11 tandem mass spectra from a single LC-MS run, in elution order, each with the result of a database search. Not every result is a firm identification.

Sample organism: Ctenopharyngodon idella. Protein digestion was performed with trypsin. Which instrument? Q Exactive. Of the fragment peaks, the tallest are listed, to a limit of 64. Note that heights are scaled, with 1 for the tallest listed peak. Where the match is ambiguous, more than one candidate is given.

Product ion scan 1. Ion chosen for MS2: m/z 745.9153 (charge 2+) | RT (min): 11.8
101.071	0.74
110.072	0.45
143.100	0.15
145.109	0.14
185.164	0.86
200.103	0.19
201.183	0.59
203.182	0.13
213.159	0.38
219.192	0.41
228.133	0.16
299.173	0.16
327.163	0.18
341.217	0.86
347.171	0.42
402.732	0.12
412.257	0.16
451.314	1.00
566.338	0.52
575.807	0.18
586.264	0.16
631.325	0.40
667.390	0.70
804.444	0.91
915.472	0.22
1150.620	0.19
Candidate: LVQAFQHTDK(+304.21) [very high]
Calculated mass: 1489.8196 Da | Bond coverage: 7 of 9
Marked peaks: 101.071: Q immonium; 110.072: H immonium; 185.164: a2; 200.103: QA internal; 213.159: b2; 228.133: VQ internal; 299.173: VQA internal; 341.217: b3; 347.171: QAF internal; 412.257: b4; 451.314: y1; 566.338: y2; 575.807: y7^2; 631.325: y8-NH3^2; 667.390: y3; 804.444: y4; 915.472: y5-NH3; 1150.620: y7

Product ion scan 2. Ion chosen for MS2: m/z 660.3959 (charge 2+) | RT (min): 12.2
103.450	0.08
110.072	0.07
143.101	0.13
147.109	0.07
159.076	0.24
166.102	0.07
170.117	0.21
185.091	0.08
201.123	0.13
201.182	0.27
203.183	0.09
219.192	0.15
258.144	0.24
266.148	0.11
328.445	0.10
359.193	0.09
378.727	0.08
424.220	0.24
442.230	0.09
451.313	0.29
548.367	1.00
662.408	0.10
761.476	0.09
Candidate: SAVTTVVNPK(+304.21) [very high]
Calculated mass: 1318.7763 Da | Bond coverage: 7 of 9
Marked peaks: 159.076: b2; 201.123: VT internal; 258.144: b3; 359.193: b4; 442.230: b5-H2O; 451.313: y1; 548.367: y2; 662.408: y3; 761.476: y4

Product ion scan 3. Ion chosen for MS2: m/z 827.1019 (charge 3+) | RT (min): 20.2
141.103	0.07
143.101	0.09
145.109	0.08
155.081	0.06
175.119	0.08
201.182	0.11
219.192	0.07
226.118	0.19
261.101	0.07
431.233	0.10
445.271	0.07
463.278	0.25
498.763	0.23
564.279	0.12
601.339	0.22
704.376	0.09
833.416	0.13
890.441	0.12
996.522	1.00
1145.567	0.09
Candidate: (+304.21)-GTP(+15.99)GAEGPTGPAGIP(+15.99)GPQGIAGQR [very low]
Marked peaks: 155.081: GP internal; 175.119: y1; 226.118: PQ internal; 431.233: y4; 445.271: b2-H2O; 463.278: b2; 498.763: y10^2; 601.339: y6; 704.376: b5; 833.416: b6; 890.441: b7; 996.522: y10; 1145.567: b10

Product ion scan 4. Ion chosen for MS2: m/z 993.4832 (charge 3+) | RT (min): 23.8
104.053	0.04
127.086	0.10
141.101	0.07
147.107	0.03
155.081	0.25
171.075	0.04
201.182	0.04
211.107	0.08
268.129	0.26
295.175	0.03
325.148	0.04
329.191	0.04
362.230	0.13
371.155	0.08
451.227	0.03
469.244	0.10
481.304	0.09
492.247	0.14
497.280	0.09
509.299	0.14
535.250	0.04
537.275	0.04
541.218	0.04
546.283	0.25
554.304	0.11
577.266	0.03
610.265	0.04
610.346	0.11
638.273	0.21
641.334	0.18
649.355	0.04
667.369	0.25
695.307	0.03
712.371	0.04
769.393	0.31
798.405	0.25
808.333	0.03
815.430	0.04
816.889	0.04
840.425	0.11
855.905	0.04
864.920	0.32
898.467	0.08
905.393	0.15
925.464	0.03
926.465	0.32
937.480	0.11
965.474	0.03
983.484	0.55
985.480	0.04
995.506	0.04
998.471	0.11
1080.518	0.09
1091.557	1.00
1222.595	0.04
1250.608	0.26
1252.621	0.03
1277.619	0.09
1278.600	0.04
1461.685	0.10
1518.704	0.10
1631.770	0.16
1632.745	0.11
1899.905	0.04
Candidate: (+304.21)-GFTGMQGPP(+15.99)GPP(+15.99)GPSGEPGPAGASGPAGPR [moderate]
Marked peaks: 104.053: M immonium; 127.086: GP-CO internal; 155.081: GP internal; 171.075: P(+15.99)G internal; 211.107: PP(+15.99) internal; 268.129: GPP(+15.99) internal; 325.148: GPP(+15.99)G internal; 329.191: y3; 362.230: b1; 371.155: PSGE internal; 451.227: PGPAGA internal; 469.244: y11^2; 481.304: a2; 497.280: y5; 509.299: b2; 535.250: PP(+15.99)GPP(+15.99)G internal; 537.275: y6-NH3; 546.283: y13^2; 554.304: y6; 610.346: b3; 641.334: y7; 649.355: b4-H2O; 667.369: b4; 712.371: y8; 769.393: y9; 798.405: b5; 840.425: y10; 855.905: y20-H2O^2; 864.920: y20^2; 898.467: a6; 926.465: b6; 937.480: y11; 965.474: b7-H2O; 983.484: b7; 998.471: y23^2; 1091.557: y13; 1250.608: b10; 1277.619: y15; 1461.685: y17; 1518.704: y18; 1631.770: y19

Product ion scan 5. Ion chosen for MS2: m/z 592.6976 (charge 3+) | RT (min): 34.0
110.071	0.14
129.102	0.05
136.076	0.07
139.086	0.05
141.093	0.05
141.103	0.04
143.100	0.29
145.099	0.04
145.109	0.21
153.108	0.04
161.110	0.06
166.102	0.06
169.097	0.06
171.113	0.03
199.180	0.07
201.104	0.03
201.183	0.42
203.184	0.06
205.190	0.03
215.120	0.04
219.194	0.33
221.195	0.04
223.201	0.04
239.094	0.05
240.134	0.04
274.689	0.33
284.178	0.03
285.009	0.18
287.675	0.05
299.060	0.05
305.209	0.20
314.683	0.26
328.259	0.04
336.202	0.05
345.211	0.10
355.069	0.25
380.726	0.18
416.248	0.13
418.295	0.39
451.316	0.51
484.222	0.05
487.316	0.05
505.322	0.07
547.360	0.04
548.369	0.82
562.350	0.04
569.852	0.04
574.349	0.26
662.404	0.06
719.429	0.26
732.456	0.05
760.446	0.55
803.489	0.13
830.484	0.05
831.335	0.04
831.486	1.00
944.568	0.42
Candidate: (+304.21)-LSSPAAIIGNPK(+304.21) [very high]
Calculated mass: 1775.0766 Da | Bond coverage: 9 of 11 | Termini: one end was not made by the enzyme
Marked peaks: 141.103: PA-CO internal; 169.097: PA internal; 171.113: IG internal; 240.134: PAA internal; 274.689: y2^2; 305.209: tag ion; 418.295: b1; 451.316: y1; 487.316: b2-H2O; 505.322: b2; 548.369: y2; 574.349: b3-H2O; 662.404: y3; 719.429: y4; 732.456: a5; 760.446: b5; 803.489: a6; 831.486: b6; 944.568: b7

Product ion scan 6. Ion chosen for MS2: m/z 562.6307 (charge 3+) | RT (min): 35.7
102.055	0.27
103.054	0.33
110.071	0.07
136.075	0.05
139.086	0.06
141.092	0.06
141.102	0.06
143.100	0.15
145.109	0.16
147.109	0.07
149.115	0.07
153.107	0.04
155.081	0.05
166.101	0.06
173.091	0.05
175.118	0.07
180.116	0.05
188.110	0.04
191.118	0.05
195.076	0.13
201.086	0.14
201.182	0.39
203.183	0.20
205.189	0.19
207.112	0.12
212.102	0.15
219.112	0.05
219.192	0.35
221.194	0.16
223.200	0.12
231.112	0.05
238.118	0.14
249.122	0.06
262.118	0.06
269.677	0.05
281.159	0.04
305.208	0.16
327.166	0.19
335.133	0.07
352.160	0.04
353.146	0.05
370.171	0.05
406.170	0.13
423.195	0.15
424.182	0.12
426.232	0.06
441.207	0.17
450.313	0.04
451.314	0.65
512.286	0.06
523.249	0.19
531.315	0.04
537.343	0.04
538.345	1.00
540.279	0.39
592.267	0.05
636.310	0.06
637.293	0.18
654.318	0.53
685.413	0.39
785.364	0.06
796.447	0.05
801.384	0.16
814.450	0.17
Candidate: NPGTAVNFAEFSK(+304.21) [very high]
Calculated mass: 1684.8727 Da | Bond coverage: 10 of 12
Marked peaks: 102.055: E immonium; 155.081: PG internal; 173.091: TA internal; 191.118: FA-CO internal; 195.076: b2-NH3; 201.086: AE internal; 212.102: b2; 219.112: FA internal; 262.118: NF internal; 269.677: y2^2; 327.166: PGTA internal; 352.160: b4-H2O; 353.146: b4-NH3; 370.171: b4; 423.195: b5-H2O; 424.182: b5-NH3; 426.232: PGTAV internal; 441.207: b5; 451.314: y1; 523.249: b6-NH3; 538.345: y2; 540.279: b6; 636.310: b7-H2O; 637.293: b7-NH3; 654.318: b7; 685.413: y3; 796.447: y4-H2O; 801.384: b8; 814.450: y4

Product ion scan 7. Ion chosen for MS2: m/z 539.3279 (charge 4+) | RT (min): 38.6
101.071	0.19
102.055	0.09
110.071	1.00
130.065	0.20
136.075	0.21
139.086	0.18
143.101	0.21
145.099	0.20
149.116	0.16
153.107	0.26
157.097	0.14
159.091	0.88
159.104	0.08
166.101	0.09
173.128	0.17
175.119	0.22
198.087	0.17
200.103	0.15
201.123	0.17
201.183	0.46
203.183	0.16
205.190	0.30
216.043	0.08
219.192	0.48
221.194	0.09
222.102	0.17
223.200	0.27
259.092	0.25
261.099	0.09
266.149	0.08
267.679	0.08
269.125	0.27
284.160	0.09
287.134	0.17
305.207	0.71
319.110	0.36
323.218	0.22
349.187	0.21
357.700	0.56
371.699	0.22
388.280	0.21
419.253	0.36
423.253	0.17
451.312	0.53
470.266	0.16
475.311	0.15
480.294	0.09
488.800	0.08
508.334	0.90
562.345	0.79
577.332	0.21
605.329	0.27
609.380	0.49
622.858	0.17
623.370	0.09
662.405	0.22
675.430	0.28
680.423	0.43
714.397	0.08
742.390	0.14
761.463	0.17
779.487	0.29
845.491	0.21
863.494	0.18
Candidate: K(+304.21)ELSTIAQSIVATGK(+304.21) [high]
Calculated mass: 2153.2881 Da | Bond coverage: 9 of 14
Marked peaks: 101.071: Q immonium; 102.055: E immonium; 287.134: AQS internal; 305.207: tag ion; 423.253: b5-H2O^2; 451.312: y1; 480.294: b6-NH3^2; 488.800: b6^2; 508.334: y2; 562.345: b2; 609.380: y3; 622.858: b9-H2O^2; 662.405: y4-H2O; 675.430: b3; 680.423: y4; 761.463: y5-H2O; 779.487: y5; 845.491: b5-H2O; 863.494: b5

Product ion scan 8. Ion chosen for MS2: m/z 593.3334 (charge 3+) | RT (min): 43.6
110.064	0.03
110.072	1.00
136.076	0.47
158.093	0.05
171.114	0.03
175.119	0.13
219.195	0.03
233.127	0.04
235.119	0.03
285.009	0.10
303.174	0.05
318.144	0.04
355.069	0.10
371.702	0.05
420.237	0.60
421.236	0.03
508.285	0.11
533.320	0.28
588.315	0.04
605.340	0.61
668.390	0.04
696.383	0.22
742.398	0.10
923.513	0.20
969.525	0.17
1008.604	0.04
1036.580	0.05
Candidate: (+304.21)-DIYLGGLHPYGLR [very high]
Calculated mass: 1776.9830 Da | Bond coverage: 9 of 12
Marked peaks: 110.072: H immonium; 136.076: Y immonium; 158.093: y1-NH3; 171.114: LG internal; 175.119: y1; 235.119: HP internal; 303.174: y5^2; 318.144: PYG internal; 371.702: y6^2; 420.237: b1; 508.285: y4; 533.320: b2; 588.315: y5-NH3; 605.340: y5; 668.390: a3; 696.383: b3; 742.398: y6; 923.513: b6; 969.525: y9; 1008.604: a7; 1036.580: b7

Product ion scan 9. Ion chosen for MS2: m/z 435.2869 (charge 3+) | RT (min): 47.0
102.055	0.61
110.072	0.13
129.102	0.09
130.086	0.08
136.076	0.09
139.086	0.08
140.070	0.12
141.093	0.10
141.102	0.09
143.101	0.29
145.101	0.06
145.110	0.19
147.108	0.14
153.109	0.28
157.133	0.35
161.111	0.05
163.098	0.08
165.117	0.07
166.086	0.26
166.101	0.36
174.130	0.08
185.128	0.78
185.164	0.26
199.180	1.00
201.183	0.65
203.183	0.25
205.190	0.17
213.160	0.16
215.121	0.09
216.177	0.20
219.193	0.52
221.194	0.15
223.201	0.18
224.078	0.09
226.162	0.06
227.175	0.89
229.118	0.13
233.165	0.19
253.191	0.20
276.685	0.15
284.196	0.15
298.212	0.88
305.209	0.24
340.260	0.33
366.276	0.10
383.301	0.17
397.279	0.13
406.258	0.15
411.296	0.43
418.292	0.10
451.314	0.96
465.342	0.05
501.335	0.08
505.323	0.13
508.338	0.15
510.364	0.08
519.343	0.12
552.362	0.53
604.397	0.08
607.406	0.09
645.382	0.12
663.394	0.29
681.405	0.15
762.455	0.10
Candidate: LLLALVETK(+304.21) [very high]
Calculated mass: 1302.8429 Da | Bond coverage: 6 of 8
Marked peaks: 102.055: E immonium; 199.180: a2; 226.162: y1^2; 227.175: b2; 276.685: y2^2; 284.196: ALV internal; 298.212: LLA internal; 340.260: b3; 383.301: a4; 397.279: LALV internal; 411.296: b4; 451.314: y1; 552.362: y2; 663.394: y3-H2O; 681.405: y3; 762.455: y4-H2O

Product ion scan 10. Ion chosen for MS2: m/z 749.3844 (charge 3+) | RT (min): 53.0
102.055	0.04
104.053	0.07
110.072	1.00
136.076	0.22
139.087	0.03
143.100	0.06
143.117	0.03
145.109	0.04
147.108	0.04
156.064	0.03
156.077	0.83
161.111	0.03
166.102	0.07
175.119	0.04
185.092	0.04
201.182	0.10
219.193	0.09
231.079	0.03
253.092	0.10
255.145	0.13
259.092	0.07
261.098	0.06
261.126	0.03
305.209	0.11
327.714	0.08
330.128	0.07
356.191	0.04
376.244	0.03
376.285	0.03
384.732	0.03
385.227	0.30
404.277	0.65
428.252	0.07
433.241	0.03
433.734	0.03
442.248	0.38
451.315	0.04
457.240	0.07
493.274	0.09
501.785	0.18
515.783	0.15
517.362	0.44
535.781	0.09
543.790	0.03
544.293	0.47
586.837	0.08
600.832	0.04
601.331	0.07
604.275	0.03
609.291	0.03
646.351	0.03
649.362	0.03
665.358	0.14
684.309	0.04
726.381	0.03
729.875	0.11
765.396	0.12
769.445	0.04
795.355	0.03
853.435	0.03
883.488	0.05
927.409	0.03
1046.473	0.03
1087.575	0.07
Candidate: (+304.21)-VIHDNFGIEEALM(+15.99)TTVH [very high]
Calculated mass: 2245.1356 Da | Bond coverage: 16 of 16 | Termini: one end was not made by the enzyme
Marked peaks: 102.055: E immonium; 104.053: M immonium; 110.072: H immonium; 156.077: y1; 253.092: HD internal; 255.145: y2; 259.092: EE internal; 261.126: LM(+15.99) internal; 305.209: tag ion; 327.714: b3^2; 330.128: EEA internal; 356.191: y3; 376.285: a1; 385.227: b4^2; 404.277: b1; 433.241: b5-H2O^2; 433.734: b5-NH3^2; 442.248: b5^2; 457.240: y4; 515.783: b6^2; 517.362: b2; 535.781: b7-NH3^2; 544.293: b7^2; 600.832: b8^2; 604.275: y5; 665.358: b9^2; 729.875: b10^2; 765.396: b11^2; 769.445: b4; 853.435: y8-CH4SO; 883.488: b5; 1046.473: y9; 1087.575: b7

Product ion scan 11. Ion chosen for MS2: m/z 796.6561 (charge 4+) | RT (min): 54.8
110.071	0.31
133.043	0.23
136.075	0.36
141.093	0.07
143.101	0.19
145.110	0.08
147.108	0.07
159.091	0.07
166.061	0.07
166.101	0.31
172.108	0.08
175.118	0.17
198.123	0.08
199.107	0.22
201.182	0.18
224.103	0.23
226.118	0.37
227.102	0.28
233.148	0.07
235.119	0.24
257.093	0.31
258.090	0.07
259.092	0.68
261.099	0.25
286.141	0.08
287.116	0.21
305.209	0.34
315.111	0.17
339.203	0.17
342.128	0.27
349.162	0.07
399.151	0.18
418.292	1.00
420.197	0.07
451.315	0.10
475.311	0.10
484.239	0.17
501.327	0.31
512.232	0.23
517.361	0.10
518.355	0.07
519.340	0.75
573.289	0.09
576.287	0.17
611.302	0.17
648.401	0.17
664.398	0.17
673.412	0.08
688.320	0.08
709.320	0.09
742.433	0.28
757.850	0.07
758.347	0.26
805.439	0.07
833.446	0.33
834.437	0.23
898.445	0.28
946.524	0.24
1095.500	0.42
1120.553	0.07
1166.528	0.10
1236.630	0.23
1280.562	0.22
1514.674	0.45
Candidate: (+304.21)-ITPGC(+57.02)LPEN(+0.98)GLVLPHNAPC(+57.02)YVTGWGR [high] / (+304.21)-ITPGC(+57.02)LPENGLVLPHNAPC(+57.02)YVTGWGR selected as M+1 [very low]
The extra dalton could be deamidation or an isotope peak.
Calculated mass: 3182.5948 Da | Bond coverage: 12 of 25
Marked peaks for the first candidate: 110.071: H immonium; 133.043: C(cam) immonium; 136.075: Y immonium; 159.091: W immonium; 175.118: y1; 305.209: tag ion; 315.111: PGC(+57.02) internal; 342.128: PEN(+0.98) internal; 418.292: b1; 420.197: PHNA internal; 501.327: b2-H2O; 512.232: PEN(+0.98)GL internal; 519.340: b2; 576.287: y5; 611.302: PEN(+0.98)GLV internal; 673.412: b4; 709.320: y12^2; 757.850: y13^2; 833.446: b5; 946.524: b6; 1095.500: y9; 1166.528: y10; 1280.562: y11; 1514.674: y13